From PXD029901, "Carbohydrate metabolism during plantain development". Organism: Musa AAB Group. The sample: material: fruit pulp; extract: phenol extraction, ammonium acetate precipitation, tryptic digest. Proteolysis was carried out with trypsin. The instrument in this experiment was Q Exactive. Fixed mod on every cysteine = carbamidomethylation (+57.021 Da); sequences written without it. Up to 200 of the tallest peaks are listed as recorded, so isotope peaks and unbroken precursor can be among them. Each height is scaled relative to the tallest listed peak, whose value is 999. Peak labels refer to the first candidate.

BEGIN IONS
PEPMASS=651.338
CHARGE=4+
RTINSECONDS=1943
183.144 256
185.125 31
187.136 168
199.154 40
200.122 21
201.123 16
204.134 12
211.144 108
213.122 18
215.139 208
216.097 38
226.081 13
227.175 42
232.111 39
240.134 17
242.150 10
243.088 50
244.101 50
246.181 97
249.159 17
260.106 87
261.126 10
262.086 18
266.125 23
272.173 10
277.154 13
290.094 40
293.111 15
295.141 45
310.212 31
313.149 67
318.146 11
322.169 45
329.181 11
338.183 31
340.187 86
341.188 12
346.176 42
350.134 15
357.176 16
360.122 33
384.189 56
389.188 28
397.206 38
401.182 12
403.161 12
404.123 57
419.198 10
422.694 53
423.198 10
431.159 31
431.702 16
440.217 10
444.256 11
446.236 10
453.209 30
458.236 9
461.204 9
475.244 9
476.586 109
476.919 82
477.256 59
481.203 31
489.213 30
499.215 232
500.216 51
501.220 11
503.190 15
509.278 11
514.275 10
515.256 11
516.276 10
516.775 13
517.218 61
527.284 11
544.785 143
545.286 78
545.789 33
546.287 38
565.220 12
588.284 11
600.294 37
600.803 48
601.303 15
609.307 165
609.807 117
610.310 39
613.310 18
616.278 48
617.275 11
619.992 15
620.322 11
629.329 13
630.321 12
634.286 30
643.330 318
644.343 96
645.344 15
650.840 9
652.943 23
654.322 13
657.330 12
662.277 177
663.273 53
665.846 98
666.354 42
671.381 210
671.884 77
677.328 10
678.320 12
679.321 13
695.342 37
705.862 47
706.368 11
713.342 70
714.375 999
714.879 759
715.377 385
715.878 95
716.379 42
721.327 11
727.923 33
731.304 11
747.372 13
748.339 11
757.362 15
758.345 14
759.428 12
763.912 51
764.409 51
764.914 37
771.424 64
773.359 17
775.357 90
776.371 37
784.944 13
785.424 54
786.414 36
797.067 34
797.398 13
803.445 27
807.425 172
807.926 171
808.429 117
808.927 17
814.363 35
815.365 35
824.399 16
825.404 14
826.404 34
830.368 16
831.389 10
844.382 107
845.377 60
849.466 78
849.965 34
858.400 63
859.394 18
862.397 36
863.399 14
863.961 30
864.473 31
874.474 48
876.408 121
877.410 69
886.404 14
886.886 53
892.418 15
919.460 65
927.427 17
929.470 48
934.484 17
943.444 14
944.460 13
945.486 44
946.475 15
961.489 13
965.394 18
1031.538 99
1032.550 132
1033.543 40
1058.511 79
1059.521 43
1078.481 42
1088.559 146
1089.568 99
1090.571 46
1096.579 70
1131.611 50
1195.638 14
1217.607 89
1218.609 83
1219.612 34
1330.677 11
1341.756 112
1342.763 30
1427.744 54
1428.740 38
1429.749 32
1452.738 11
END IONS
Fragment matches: y2 +YR at 338.183; y3 +H at 475.244; y5 +PA at 643.330; y5 2+ at 322.169; y6 +K at 771.424; y7 +Y at 934.484; y8 +P at 1031.538; y8 2+ at 516.276; y9 +G at 1088.559; y9 2+ at 544.785; y10 +E at 1217.607; y10 2+ at 609.307; y11 +I at 1330.677; y11 2+ at 665.846; y12 +P at 1427.744; y12 2+ at 714.375; y12 3+ at 476.586; y13 2+ +V at 763.912; y14 2+ +S at 807.425; y15 2+ +I at 863.961; y16 2+ +Y at 945.486; b2 +LT at 215.139; b5 +PSQ at 527.284; b7 +AD at 713.342; b8 +Y at 876.408; y10-H2O 2+ at 600.294; y11-NH3 2+ at 657.330; y12-NH3 2+ at 705.862; b5-H2O at 509.278; b7-H2O at 695.342; b8-H2O at 858.400; b10-H2O at 1058.511; IS internal at 201.123; PI internal at 211.144; SQ internal at 216.097; YI-CO internal at 249.159; PY internal at 261.126; YI internal at 277.154; PSQ-H2O internal at 295.141; VPI internal at 310.212; PSQ internal at 313.149; GPY internal at 318.146; PIE internal at 340.187; ADY internal at 350.134; PSQA internal at 384.189; PIEG internal at 397.206; GPYK internal at 446.236; PSQAD internal at 499.215; PSQADY internal at 662.277; PIE internal iso1 at 341.188; y12 3+ iso1 at 476.919; y12 3+ iso2 at 477.256; PSQAD internal iso1 at 500.216; PSQAD internal iso2 at 501.220; y9 2+ iso1 at 545.286; y9 2+ iso2 at 545.789; y9 2+ iso3 at 546.287; y10 2+ iso1 at 609.807; y10 2+ iso2 at 610.310; y12-NH3 2+ iso1 at 706.368; y12 2+ iso1 at 714.879; y12 2+ iso2 at 715.377; y12 2+ iso3 at 715.878; y13 2+ iso1 at 764.409; y13 2+ iso2 at 764.914; y14 2+ iso1 at 807.926; y14 2+ iso2 at 808.429; y14 2+ iso3 at 808.927; b8 iso1 at 877.410; b10-H2O iso1 at 1059.521; y9 iso1 at 1089.568; y9 iso2 at 1090.571; y10 iso1 at 1218.609; y10 iso2 at 1219.612; y12 iso1 at 1428.740; y12 iso2 at 1429.749
Match: LTPSQADYISVPIEGPYKPAHYR (prob. 0.99)
Molecular formula: C120H180N30O35 | Theoretical neutral mass: 2601.3227 Da | Matched intensity: 62% | Bond coverage: 16 of 22 | Source protein: Adenosylhomocysteinase (GSMUA_220120.1, A0A804KET5) | Location: 462-484 | Neutral mass: 2601.323 Da | Order taken from the database: L1-T2, P3-Q5, A6-D7, P19-A20, Y22-R23